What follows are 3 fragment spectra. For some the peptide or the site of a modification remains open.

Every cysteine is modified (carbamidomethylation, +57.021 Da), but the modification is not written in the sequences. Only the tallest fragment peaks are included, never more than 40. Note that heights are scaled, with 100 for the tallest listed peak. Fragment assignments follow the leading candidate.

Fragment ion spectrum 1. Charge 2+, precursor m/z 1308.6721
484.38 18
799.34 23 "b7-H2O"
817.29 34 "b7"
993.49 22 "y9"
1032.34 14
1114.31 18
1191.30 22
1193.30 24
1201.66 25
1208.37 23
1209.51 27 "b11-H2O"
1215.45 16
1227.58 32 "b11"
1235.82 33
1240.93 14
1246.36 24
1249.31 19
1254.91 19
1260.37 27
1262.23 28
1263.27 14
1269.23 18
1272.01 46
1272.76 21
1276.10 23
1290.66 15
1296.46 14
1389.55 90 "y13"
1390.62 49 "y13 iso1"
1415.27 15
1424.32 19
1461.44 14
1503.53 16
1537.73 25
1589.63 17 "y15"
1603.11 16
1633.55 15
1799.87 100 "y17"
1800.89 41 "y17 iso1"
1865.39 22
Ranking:
* [Dimethyl]-DVLMTQTPLSLPVSLGDQASISCR, possible, 40%

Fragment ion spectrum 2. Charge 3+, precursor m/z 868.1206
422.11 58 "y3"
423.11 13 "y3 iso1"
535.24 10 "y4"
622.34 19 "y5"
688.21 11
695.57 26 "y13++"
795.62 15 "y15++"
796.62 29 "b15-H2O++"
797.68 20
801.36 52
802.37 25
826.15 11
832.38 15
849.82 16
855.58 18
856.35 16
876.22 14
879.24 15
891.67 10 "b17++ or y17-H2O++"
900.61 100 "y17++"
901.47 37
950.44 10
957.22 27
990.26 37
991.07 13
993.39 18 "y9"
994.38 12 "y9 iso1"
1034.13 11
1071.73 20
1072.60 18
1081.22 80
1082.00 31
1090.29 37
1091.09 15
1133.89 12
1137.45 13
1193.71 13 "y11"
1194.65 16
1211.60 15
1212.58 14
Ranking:
* DILMTQTPLSLPVSLGDQASISCR, probable, 85%
Modifications: only the fixed ones; Cleavages seen: 8 of 23

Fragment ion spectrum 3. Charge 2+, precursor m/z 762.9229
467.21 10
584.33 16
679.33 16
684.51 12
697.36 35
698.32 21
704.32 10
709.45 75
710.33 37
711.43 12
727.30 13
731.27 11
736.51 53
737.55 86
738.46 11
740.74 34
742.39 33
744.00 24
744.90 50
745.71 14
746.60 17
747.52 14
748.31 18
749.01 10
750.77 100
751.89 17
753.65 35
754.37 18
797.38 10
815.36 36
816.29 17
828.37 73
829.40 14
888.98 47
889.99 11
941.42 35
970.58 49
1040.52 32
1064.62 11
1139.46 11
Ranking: not identified

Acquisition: Digestion: trypsin. Which instrument and fragmentation? Orbitrap Fusion and CID. The fragment scans are low resolution (about ±0.5 m/z).